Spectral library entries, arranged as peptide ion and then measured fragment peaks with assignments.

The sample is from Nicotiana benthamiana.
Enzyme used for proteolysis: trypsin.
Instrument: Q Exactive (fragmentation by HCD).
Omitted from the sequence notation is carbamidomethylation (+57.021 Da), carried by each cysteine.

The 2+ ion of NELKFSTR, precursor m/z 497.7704
175.119 13 y1
183.148 8
198.087 6
216.097 5 a2
226.082 33 b2-H2O
244.092 54 b2
246.156 5
250.118 8
266.160 8
311.171 10 y5-NH3²⁺
319.686 14 y5²⁺
357.178 4 b3
428.225 26
489.274 8
492.256 11 y4-H2O
510.266 8 y4
541.310 10
542.323 5
554.628 5
620.356 7 y5-H2O
638.361 100 y5
719.368 14 b6
746.383 8
747.365 5
751.448 14 y6
818.049 4
829.100 4
892.805 5
Confidence: 99%

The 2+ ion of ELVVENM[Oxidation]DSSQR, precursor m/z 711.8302
171.149 18 internal-VV-CO
175.118 24 y1
197.129 9
199.145 9 internal-VV
215.139 64 a2
225.124 13 b2-H2O
229.118 8 internal-VE
243.134 100 b2
244.165 8
296.198 9
324.192 22 b3-H2O
342.202 39 b3
390.209 11 y3
465.197 9
477.244 21 y4
523.229 7
592.264 23 y5
607.261 11
611.232 9
617.301 11
620.251 10
622.220 8
631.733 8
647.350 15
708.412 10
739.303 11 y6
789.348 24 y7-CH4SO
847.375 7
853.350 48 y7
900.385 9
918.390 44 y8-CH4SO
946.441 7
965.382 14
982.386 83 y8
1017.458 48 y9-CH4SO
1062.519 7
1081.457 77 y9
1083.478 9
1116.534 18 y10-CH4SO
1180.530 18 y10
Confidence: 99%

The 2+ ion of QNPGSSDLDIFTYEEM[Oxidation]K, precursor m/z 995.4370
181.061 24
198.087 44
214.118 19
225.098 33 b2-H2O
226.082 33 b2-NH3
242.113 21 internal-PGS
243.109 45 b2
294.148 23 y2
380.154 27 b4-NH3
426.162 18
444.171 42 internal-PGSSD
552.233 31 y4
672.280 43
715.296 29 y5
752.345 18 y6-CH4SO
816.347 42 y6
842.392 46 y15-CH4SO²⁺
867.494 17
874.387 100 y15²⁺
899.415 32 y7-CH4SO
946.489 20
954.443 27
963.413 68 y7
986.432 38 p-H2O²⁺
1012.503 20 y8-CH4SO
1076.502 26 y8
1081.017 22
1081.511 36
1127.518 24 y9-CH4SO
1132.039 21
1191.524 40 y9
1213.568 17
1259.625 20
1304.615 23 y10
1419.627 17 y11
1440.752 18
1442.681 21
1506.675 24 y12
1683.781 34 y15-CH4SO
1747.789 53 y15
Confidence: 99%

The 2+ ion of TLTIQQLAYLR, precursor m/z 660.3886
155.081 10
175.119 33 y1
187.144 100 a2
199.180 20
200.102 11
215.139 49 b2
242.149 12 internal-IQ
256.201 13
257.124 18
272.171 59
288.202 11 y2
298.176 31 b3-H2O
300.166 14
316.186 24 b3
325.187 10
328.160 20
342.202 19
370.208 10 internal-IQQ
389.249 18
396.225 10
441.244 15
451.264 16 y3
504.277 11
522.302 28 y4
560.279 14
635.387 28 y5
667.339 43
763.445 45 y6
766.407 71
865.364 14
874.477 17 y7-NH3
879.492 84
891.502 95 y7
992.577 54
1004.586 43 y8
1036.537 25
1063.610 14
1093.474 15
1105.634 73 y9
1120.635 18
Confidence: 99%

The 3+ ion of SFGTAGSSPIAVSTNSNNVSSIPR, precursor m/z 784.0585
175.119 13 y1
183.149 9
207.112 48 a2
235.107 23 b2
255.144 8 y2-NH3
272.171 100 y2
282.180 10 internal-PIA
292.128 11 b3
375.164 8 b4-H2O
385.254 14 y3
393.175 9 b4
446.202 13 b5-H2O
472.287 23 y4
559.319 88 y5
590.255 9 b7-H2O
658.388 29 y6
659.277 11
677.288 16 b8-H2O
695.297 10 b8
717.316 8
772.433 22 y7
869.422 8
886.471 28 y8
887.450 18
905.434 13 b10
958.463 16 b11-H2O
973.504 40 y9
976.471 20 b11
1057.525 12 b12-H2O
1070.519 13 y10-NH3
1075.541 12 b12
1087.547 39 y10
1097.510 14
1171.566 10 y11-NH3
1188.595 25 y11
1239.607 13
1258.603 24 y12-NH3
1275.625 53 y12
1374.692 13 y13
1445.732 12 y14
Confidence: 99%

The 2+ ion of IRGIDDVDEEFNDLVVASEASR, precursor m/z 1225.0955
169.097 9
175.118 18 y1
226.118 12
227.138 24
253.166 9 b2-NH3
263.069 23
270.193 12 b2
333.188 14 y3
376.152 12
555.324 66 b5
571.299 9
588.333 12
620.302 16 y6
670.351 87 b6
820.442 12
822.437 12
865.427 14
884.445 100 b8
931.519 67 y9
1013.477 13 b9
1046.532 12
1075.505 9
1142.543 14 b10
1178.605 23
1193.168 11
1204.088 12
1207.575 16
1216.110 40
1216.580 59 p-NH3²⁺
1287.648 15
1289.627 13
1307.661 18 y12
1394.682 10
1436.702 11 y13
1518.669 50 b13
1565.743 84 y14
1681.787 11
1779.834 68 y16
1894.886 47
2166.031 13
Confidence: 99%